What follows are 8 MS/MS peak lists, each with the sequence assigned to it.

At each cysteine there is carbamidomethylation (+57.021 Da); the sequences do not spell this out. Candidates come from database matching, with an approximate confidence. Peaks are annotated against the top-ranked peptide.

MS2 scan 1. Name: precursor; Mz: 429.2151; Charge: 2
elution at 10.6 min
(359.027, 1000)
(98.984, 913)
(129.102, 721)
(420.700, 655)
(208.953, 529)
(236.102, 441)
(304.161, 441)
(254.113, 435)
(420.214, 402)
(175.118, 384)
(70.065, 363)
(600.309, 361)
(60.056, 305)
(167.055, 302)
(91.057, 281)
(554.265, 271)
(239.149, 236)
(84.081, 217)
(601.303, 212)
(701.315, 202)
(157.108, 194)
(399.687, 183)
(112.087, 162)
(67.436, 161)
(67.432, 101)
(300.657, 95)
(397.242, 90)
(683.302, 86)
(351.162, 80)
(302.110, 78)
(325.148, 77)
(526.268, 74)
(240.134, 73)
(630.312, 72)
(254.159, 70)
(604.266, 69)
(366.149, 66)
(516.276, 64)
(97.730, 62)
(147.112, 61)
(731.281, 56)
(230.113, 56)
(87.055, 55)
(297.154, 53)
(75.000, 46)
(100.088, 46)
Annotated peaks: 70.07: P immonium, 87.06: N immonium, 112.09: R-NH3 immonium, 157.11: y1-H2O, 175.12: y1, 254.16: b2, 304.16: y2, 351.16: y6²⁺, 420.70: precursor-NH3²⁺, 526.27: a5, 554.27: b5, 604.27: y5, 683.30: b6, 701.32: y6
Potential peptides:
* RPGNEER	good

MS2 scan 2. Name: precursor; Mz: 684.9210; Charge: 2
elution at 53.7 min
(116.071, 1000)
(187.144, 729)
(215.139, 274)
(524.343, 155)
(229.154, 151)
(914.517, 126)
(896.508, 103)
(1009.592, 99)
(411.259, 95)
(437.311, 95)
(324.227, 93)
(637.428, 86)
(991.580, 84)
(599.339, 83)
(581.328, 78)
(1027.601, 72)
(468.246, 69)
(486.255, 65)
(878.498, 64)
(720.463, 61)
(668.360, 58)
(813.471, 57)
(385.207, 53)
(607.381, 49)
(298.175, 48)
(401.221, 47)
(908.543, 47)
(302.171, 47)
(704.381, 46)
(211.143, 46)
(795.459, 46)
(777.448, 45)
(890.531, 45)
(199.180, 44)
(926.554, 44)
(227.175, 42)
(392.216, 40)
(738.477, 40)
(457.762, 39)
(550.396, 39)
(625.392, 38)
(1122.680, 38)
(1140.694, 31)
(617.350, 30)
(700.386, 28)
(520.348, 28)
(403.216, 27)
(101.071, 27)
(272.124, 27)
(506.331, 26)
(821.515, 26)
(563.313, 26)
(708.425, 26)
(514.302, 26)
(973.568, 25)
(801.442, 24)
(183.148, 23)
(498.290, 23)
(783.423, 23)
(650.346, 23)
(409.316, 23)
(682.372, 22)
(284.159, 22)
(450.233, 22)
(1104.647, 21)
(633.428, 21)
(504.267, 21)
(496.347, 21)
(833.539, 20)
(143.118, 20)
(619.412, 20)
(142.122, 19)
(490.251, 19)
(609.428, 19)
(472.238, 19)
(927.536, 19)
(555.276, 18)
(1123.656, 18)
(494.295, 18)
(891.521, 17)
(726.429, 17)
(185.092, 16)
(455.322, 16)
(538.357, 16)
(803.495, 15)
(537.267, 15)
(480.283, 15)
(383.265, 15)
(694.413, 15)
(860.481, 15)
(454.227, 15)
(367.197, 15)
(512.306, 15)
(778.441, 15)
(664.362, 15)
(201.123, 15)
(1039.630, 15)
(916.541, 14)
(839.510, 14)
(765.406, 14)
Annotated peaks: 116.07: y1, 185.09: int SP, 187.14: a2, 199.18: int LL-CO, 201.12: int IS, 211.14: y2-H2O, 215.14: b2, 227.18: int LL, 229.15: y2, 284.16: b3-H2O, 298.18: int ISP, 302.17: b3, 324.23: y3-H2O, 385.21: b4-H2O, 403.22: b4, 411.26: int ISPL, 437.31: y4-H2O, 455.32: y4, 486.26: b5-H2O, 504.27: b5, 550.40: int PLLLI, 599.34: b6-H2O, 617.35: b6, 704.38: b7, 783.42: b8-H2O, 801.44: b8, 896.51: b9-H2O, 914.52: b9, 1009.59: b10-H2O, 1027.60: b10, 1122.68: b11-H2O, 1140.69: b11
Potential peptides:
* TISTTISPLLLIP	firm

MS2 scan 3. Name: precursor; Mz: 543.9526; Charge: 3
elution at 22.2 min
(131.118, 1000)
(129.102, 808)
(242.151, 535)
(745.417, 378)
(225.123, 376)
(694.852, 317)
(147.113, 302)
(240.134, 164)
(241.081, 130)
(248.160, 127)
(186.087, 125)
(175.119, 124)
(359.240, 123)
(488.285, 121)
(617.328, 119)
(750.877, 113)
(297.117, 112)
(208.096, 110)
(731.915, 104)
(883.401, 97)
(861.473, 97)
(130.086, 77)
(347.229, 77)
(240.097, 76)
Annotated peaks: 175.12: y1, 225.12: b2-NH3, 242.15: b2, 359.24: y3, 488.29: y4, 617.33: y5, 694.85: y11²⁺, 745.42: y6
Potential peptides:
* LQEEEQKKEELAR	firm

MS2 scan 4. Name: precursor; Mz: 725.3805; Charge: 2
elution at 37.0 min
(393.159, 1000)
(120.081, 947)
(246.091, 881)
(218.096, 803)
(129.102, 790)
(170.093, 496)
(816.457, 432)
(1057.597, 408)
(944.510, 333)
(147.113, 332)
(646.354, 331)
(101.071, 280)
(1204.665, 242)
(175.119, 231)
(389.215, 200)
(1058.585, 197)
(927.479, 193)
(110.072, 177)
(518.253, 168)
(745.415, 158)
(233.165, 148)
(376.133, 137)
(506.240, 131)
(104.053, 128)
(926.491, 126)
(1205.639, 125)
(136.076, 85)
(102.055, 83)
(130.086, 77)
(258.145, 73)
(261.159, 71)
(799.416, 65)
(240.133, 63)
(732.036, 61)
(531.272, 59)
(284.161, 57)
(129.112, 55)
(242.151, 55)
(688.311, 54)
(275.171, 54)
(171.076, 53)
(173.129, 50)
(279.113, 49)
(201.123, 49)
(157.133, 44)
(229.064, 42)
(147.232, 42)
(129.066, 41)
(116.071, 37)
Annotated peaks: 101.07: Q immonium, 102.06: E immonium, 104.05: M immonium, 120.08: F immonium, 129.10: y1-H2O, 130.09: y1-NH3, 147.11: y1, 218.10: a2, 229.06: b2-NH3, 233.17: int FL-CO, 242.15: int LQ, 246.09: b2, 258.15: y2-NH3, 261.16: int FL, 275.17: y2, 279.11: int MF, 376.13: b3-NH3, 389.22: y3, 393.16: b3, 506.24: b4, 518.25: y4, 531.27: b9²⁺, 646.35: y5, 688.31: b6-NH3, 745.42: y6, 799.42: y7-NH3, 816.46: y7, 926.49: y8-H2O, 927.48: y8-NH3, 944.51: y8, 1057.60: y9, 1204.67: y10
Potential peptides:
* NMFLQAVKENQK	firm

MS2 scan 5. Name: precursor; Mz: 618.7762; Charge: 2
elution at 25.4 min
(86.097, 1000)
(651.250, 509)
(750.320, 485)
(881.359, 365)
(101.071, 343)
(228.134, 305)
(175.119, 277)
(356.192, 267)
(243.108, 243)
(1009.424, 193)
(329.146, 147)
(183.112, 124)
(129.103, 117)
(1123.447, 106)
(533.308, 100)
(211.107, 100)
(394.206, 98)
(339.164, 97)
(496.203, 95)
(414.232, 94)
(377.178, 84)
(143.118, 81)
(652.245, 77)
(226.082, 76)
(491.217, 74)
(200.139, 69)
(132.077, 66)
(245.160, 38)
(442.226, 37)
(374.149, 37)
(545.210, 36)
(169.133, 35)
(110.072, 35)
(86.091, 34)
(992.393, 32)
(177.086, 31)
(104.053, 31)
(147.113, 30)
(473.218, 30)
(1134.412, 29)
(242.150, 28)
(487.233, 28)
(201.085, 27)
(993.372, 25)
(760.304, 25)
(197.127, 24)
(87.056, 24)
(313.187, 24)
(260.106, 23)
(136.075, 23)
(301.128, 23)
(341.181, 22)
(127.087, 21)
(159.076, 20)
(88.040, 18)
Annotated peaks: 86.10: L/I immonium, 87.06: N immonium, 88.04: D immonium, 101.07: Q immonium, 104.05: M immonium, 175.12: y1, 200.14: a2, 211.11: b2-NH3, 228.13: b2, 243.11: int NQ, 260.11: int QM, 339.16: b3-NH3, 356.19: b3, 374.15: int NQM, 377.18: y3, 473.22: int NQMV, 487.23: b4, 491.22: y4, 496.20: y8-H2O²⁺, 651.25: y5, 750.32: y6, 881.36: y7, 992.39: y8-NH3, 1009.42: y8
Potential peptides:
* INQMVCNSDR	firm

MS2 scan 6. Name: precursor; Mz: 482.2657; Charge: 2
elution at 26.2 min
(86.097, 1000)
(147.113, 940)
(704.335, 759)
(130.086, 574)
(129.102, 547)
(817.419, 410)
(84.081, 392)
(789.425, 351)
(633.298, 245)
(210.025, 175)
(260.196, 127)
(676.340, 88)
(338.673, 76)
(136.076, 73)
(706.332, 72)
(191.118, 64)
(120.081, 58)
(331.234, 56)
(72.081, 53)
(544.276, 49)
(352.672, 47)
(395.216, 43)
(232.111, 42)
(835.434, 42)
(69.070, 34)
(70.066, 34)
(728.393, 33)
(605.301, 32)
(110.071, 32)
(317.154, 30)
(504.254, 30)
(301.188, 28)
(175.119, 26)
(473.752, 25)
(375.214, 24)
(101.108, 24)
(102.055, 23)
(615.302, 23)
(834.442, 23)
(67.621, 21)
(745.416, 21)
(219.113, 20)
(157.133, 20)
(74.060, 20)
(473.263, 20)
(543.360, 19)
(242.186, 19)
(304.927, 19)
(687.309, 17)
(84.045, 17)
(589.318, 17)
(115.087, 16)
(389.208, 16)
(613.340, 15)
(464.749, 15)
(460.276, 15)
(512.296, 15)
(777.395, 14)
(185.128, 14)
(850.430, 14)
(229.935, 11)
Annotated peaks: 84.05: E-H2O immonium, 84.08: K-NH3 immonium, 86.10: L/I immonium, 101.11: K immonium, 102.06: E immonium, 120.08: F immonium, 129.10: y1-H2O, 130.09: y1-NH3, 147.11: y1, 157.13: int AI-CO, 185.13: int AI, 191.12: a2, 219.11: b2, 242.19: y2-H2O, 260.20: y2, 317.15: b5²⁺, 331.23: y3, 352.67: b6²⁺, 375.21: b3, 460.28: y4, 473.26: precursor-H2O²⁺, 473.75: precursor-NH3²⁺, 504.25: b4, 589.32: y5, 605.30: a5, 633.30: b5, 676.34: a6, 687.31: b6-NH3, 704.34: b6, 728.39: y6-NH3, 745.42: y6, 789.43: a7, 817.42: b7
Potential peptides:
* AFREEAIK	firm

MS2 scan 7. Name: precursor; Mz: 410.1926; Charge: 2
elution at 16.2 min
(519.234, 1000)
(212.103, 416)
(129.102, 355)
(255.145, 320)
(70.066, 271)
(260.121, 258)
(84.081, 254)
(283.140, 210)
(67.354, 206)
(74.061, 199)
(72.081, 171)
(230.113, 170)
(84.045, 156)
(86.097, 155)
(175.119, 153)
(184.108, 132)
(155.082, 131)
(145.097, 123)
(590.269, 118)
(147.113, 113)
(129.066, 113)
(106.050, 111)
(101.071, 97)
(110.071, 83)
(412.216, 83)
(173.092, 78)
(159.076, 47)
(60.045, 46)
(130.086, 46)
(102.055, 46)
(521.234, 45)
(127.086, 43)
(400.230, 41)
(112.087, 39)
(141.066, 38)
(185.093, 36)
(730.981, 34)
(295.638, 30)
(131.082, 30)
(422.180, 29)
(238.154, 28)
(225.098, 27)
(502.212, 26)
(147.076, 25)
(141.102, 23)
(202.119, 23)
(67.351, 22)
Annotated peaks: 60.05: S immonium, 70.07: P immonium, 74.06: T immonium, 101.07: a2, 112.09: R-NH3 immonium, 129.07: b2, 131.08: int GT-CO, 141.07: int GT-H2O, 145.10: int TA-CO, 155.08: int TA-H2O, 159.08: int GT, 173.09: int TA, 175.12: y1, 185.09: int PS, 202.12: a3, 212.10: b3-H2O, 230.11: b3, 260.12: y4²⁺, 283.14: b4-H2O, 295.64: y5²⁺, 422.18: y3, 502.21: y4-NH3, 519.23: y4, 590.27: y5
Potential peptides:
* AGTAPSCR	firm

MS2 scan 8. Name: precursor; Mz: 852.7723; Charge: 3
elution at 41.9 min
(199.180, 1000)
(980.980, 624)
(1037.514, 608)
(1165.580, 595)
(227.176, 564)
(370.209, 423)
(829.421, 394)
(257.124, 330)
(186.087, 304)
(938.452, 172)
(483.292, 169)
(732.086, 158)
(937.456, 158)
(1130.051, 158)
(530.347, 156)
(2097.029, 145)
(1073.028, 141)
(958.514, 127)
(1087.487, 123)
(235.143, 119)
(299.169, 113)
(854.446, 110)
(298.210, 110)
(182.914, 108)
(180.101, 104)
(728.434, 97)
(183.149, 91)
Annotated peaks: 186.09: int AN, 199.18: a2, 227.18: b2, 257.12: int ANA, 298.21: b3, 299.17: int IAN, 370.21: int IANA, 483.29: b5, 530.35: y4, 829.42: y14²⁺, 937.46: y16²⁺, 980.98: y17²⁺, 1037.51: y18²⁺, 1073.03: y19²⁺, 1130.05: y20²⁺, 1165.58: y21²⁺
Potential peptides:
* IIANALSSEPACLAEIEEDKARR	good

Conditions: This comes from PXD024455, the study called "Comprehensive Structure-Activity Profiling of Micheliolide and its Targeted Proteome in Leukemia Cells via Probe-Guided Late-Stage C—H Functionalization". Sample origin: Homo sapiens. Sample details: strain: M9-ENL1; material: cell lysate; extract: neutravidin pull-down with biotinylated micheliolide probe. The protease here was trypsin. The measurements used Q Exactive Plus as the mass spectrometer and HCD for fragmentation.